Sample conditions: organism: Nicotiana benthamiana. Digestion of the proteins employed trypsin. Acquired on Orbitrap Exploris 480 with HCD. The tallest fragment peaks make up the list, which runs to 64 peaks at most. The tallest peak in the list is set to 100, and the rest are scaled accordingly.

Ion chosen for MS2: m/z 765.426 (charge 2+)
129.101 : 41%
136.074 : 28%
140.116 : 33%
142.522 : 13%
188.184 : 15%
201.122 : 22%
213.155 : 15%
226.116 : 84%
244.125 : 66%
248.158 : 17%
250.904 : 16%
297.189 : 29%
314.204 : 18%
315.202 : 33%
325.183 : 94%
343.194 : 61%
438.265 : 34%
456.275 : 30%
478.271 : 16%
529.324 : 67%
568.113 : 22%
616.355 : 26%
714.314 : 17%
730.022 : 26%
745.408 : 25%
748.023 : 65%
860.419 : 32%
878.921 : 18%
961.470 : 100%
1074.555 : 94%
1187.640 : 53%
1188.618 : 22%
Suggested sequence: AATVIITDESPALTK [99%]
Mods: none; Chemical formula: C67H116N16O24; Theoretical neutral mass: 1528.8348 Da; Bond coverage: 9 of 14; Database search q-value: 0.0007; Order not shown by the fragments: A1-T3, P11-L13, T14-K15
Peak assignments: 961.470 = y9+; 1074.555 = y10+; 325.183 = b4-H2O+; 226.116 = b3-H2O+; 529.324 = y5+; 244.125 = b3+; 343.194 = b4+; 1187.640 = y11+; 129.101 = y1-H2O+; 438.265 = b5-H2O+; 860.419 = y8+; 456.275 = b5+; 616.355 = y6+; 745.408 = y7+; 201.122 = internal TV; 314.204 = internal TVI; 248.158 = y2+; 213.155 = internal VI